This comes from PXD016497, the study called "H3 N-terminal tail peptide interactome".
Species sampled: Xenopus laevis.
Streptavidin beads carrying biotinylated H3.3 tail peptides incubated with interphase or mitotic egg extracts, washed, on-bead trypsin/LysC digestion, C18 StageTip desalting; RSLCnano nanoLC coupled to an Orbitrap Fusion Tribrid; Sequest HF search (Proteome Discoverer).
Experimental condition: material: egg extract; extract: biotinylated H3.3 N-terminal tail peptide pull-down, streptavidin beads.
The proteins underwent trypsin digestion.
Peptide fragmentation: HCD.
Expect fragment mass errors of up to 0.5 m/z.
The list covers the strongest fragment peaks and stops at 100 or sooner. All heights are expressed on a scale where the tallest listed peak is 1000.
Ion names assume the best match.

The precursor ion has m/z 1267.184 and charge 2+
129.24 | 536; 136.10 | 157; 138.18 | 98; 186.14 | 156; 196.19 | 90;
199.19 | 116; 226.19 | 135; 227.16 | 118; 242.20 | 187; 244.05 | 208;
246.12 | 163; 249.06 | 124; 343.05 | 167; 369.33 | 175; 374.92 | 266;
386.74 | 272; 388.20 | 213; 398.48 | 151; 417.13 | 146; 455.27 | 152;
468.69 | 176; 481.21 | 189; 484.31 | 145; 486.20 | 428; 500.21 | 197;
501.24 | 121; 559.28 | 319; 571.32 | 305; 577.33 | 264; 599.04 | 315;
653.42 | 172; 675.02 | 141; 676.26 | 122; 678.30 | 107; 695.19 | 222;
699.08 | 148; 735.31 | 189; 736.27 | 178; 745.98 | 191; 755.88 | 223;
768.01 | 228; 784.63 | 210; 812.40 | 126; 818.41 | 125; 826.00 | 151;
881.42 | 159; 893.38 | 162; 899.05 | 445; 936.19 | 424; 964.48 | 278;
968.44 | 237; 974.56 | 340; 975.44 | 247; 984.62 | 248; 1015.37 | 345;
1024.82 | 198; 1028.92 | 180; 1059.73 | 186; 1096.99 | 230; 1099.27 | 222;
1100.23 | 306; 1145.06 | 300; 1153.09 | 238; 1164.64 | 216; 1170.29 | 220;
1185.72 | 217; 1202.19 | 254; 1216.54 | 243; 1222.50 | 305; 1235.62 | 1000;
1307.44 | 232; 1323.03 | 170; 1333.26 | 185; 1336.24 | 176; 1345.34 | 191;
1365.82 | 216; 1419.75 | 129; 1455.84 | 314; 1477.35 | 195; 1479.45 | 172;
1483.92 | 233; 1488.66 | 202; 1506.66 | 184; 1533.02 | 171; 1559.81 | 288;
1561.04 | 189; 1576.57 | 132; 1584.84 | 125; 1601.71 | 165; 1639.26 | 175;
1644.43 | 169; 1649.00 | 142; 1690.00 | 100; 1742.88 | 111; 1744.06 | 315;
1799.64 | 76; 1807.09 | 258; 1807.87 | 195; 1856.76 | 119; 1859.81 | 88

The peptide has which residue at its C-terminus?
Residue: lysine (K).

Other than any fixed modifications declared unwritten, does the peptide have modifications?
Yes. On the peptide: oxidation on M10.

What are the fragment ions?
y1-H2O at 129.24 | y2 at 246.12 | b5 at 486.20 | y5-H2O at 559.28 | a6 at 571.32 | y5 at 577.33 | b6 at 599.04 | b9 at 881.42 | y9 at 974.56 | y9 isotope at 975.44 | y19^2+ at 1024.82 | y22^2+ at 1153.09 | b14 or y14-NH3 at 1488.66 | b15 at 1559.81 | b17 at 1744.06 | y17 at 1807.09

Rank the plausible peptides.
VETGVLKPGM[Oxidation]IVTFAPSNVTTEVK (confident, 99%)

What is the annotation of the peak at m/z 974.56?
The ion observed at m/z 974.56 is y9. It represents the last 9 residues (PSNVTTEVK), charge 1+.

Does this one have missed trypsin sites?
It has none.

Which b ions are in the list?
b5, b6, b9, b15 and b17.

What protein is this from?
Elongation factor 1-alpha, oocyte form (eef1ao, P17507), residues 267 to 290; the same sequence is also encoded elsewhere (other genes: 2).